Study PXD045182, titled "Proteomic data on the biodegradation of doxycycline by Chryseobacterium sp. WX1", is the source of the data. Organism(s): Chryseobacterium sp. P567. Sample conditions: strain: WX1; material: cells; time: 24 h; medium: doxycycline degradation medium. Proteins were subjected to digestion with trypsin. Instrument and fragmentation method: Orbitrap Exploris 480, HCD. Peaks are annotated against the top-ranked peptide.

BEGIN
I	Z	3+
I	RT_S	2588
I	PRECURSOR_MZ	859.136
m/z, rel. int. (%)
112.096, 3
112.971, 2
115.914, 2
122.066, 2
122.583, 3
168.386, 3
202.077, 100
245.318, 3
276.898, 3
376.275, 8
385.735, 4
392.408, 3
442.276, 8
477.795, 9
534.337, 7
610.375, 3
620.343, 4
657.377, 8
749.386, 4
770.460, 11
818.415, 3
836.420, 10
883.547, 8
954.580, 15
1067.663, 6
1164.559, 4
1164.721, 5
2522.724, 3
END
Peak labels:
| m/z | ion |
|---|---|
| 376.275 | y1 +K[+229.1629] |
| 620.343 | y3 +ED |
| 749.386 | y4 +E |
| 836.420 | y5 +S |
| 657.377 | b4 |
| 770.460 | b5 +I |
| 883.547 | b6 +I |
| 954.580 | b7 +A |
| 1067.663 | b8 +I |
| 818.415 | y5-H2O |
Possible identities: {"[+229.1629]-ALQDIIAILGMEELSEEDK[+229.1629]": 0.99}
Formula: C107[13C]8H193N23[15N]2O38S | Bonds covered: 9 of 18 | Measured neutral mass: 2574.386 Da | Order not fixed by the main ion series: A1-D4, L9-L14, E17-D18